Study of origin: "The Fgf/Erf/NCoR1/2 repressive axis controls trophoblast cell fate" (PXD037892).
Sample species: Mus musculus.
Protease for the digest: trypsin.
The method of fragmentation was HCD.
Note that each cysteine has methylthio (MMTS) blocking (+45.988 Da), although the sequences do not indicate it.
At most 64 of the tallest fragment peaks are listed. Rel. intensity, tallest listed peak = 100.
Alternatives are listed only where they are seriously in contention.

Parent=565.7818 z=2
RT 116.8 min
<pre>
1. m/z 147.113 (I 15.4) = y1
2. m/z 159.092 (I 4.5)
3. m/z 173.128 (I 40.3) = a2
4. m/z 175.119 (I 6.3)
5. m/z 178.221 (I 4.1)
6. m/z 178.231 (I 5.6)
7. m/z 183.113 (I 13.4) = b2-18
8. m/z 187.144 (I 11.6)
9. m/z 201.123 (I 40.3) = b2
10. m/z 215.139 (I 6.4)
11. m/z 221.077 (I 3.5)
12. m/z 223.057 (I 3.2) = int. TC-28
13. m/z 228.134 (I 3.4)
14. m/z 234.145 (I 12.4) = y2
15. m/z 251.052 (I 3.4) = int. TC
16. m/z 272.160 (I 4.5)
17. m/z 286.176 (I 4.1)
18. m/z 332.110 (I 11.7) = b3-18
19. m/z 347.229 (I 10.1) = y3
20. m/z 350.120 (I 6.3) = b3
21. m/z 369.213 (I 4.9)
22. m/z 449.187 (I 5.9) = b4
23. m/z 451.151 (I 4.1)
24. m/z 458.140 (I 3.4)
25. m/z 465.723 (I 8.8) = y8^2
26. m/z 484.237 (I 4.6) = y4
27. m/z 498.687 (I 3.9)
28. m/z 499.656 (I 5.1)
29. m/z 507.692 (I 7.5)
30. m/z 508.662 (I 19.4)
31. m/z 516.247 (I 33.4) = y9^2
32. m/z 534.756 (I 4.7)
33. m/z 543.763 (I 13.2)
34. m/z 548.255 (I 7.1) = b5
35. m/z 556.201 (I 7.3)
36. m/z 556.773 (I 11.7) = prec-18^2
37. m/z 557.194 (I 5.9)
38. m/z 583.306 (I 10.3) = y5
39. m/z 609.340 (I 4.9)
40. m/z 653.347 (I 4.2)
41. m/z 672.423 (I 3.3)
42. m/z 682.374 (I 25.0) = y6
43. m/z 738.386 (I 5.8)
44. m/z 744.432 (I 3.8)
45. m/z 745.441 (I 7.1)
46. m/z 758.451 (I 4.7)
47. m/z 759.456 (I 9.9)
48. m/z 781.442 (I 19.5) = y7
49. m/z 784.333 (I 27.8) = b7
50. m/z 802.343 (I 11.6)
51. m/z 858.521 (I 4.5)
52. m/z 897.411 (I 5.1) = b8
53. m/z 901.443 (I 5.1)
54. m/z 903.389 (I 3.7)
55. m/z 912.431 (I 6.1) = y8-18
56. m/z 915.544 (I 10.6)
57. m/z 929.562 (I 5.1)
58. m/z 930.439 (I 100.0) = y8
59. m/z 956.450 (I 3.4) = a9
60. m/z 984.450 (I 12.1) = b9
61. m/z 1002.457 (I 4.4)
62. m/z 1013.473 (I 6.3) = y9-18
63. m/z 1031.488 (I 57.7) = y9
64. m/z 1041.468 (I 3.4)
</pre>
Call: VTCVVVDISK and a sodium ion in place of a proton (+21.982 Da), position not fixed by the fragments
Confidence: 90%
Observed mass: 1129.549 Da